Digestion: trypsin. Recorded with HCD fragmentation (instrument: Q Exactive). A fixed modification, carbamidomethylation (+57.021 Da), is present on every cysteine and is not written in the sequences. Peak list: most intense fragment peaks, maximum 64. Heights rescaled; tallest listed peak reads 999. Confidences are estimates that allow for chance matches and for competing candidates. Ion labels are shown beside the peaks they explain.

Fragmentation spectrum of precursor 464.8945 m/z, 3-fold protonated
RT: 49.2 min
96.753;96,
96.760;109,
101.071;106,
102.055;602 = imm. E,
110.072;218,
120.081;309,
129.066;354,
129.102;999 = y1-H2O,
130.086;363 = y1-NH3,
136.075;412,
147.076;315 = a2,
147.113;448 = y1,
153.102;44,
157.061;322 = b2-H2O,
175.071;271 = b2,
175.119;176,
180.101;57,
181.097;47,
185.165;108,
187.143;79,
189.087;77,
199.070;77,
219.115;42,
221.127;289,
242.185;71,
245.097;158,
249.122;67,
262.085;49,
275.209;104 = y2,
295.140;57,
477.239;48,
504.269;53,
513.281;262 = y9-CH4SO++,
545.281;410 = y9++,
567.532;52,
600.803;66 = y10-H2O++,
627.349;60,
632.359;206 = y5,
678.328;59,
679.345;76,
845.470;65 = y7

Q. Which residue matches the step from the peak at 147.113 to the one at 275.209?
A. They sit 128.096 apart, and that matches lysine (K) (residue mass 128.095).

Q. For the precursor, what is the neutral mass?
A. Subtract 1.00728 from the m/z and multiply the result by 3: 1391.662 Da.

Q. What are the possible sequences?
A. SSEPM[+15.9949]NVDEIKK (very strong, 99%)

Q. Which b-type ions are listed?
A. b2.

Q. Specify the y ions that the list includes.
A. y1, y2, y5, y7 and y9.